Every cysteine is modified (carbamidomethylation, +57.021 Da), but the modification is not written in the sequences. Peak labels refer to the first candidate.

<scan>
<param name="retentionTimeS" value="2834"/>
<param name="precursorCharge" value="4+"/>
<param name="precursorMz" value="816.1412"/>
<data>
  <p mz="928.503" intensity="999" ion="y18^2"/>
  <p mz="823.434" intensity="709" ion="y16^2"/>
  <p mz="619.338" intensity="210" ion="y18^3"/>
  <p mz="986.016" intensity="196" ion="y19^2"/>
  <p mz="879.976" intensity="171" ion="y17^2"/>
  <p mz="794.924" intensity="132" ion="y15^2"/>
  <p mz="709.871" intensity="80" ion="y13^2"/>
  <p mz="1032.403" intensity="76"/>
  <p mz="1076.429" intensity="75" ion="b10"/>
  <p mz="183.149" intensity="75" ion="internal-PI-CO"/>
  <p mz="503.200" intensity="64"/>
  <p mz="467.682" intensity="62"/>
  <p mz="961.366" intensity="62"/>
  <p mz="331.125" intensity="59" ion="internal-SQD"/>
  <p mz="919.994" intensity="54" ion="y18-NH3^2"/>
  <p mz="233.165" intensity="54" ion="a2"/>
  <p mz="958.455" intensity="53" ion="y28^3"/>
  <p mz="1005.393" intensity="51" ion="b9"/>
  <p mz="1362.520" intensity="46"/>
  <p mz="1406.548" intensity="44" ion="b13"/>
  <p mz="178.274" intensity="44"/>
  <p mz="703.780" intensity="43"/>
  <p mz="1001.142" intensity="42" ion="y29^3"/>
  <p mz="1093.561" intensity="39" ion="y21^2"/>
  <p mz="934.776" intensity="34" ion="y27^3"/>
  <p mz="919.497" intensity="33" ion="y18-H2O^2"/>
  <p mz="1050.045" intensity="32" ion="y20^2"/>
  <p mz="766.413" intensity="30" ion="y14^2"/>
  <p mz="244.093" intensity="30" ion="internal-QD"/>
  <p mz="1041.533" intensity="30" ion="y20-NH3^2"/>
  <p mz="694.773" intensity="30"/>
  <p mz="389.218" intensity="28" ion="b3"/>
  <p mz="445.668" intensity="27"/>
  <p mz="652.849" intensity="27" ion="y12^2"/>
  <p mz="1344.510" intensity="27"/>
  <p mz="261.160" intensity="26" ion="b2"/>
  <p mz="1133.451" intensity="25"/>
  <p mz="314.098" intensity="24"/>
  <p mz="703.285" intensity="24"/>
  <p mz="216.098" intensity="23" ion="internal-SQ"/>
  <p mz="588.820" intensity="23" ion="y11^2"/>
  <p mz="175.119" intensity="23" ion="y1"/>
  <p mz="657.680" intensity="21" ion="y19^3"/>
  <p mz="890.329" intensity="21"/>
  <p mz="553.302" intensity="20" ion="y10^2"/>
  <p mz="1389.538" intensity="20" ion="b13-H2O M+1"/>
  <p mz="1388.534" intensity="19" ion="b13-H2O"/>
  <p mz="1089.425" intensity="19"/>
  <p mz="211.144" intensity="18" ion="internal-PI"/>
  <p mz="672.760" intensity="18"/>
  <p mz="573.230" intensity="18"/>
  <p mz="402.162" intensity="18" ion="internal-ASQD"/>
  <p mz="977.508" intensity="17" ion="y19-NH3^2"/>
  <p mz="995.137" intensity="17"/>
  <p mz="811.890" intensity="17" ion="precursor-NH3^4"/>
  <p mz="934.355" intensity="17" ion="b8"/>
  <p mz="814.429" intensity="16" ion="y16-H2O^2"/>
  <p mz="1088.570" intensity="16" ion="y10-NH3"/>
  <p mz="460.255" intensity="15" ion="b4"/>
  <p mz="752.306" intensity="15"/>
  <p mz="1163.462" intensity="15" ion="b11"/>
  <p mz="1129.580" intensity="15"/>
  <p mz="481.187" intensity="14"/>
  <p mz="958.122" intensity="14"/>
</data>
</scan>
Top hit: LFQASTM(ox)DAASQDPIGGLNQASGTSLSEIRR + an aluminium ion in place of three protons (+23.958 Da) (site open) - 90%
Protein's organism: Saccharomyces cerevisiae

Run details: Sample: Saccharomyces cerevisiae. Sample conditions: run type: fraction series; material: purified MCM2-7 double hexamer-Sld3/Sld7 protein complex; treatment: BS3 crosslinking; dose: 5 mM BS3; extract: tryptic peptides, size exclusion enriched crosslinked peptides; fraction: SEC fraction 7. Digested with trypsin. MS instrument: Orbitrap Fusion Lumos.